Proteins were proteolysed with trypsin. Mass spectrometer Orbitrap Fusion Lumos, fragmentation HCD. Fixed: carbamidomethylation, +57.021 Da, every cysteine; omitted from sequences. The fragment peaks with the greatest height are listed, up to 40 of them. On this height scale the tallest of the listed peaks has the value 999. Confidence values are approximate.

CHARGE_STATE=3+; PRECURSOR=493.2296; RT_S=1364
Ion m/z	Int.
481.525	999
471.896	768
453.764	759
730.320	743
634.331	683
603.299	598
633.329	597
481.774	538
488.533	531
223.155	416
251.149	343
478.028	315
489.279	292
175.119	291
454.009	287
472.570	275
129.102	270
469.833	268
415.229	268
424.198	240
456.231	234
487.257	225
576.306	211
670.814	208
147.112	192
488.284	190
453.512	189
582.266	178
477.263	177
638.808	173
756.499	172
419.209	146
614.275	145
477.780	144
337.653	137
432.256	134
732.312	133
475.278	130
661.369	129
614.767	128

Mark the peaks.
175.119: y(1) +R
456.231: y(4) +GSH
603.299: y(5) +F
419.209: y(7)^2 +PH
614.275: y(10)^2 +EM(+15.99)N
670.814: y(11)^2 +L
251.149: b(2) +HL
582.266: y(10)-64^2
638.808: y(11)-64^2
223.155: a(2)
471.896: precursor-64^3

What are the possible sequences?
HLEM(+15.99)NPHFGSHR
Assignment confidence: 99%

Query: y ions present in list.
y1, y4, y5, y7, y10 and y11.

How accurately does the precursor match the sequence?
The calculated m/z is 493.2300, so the error is -0.7 ppm.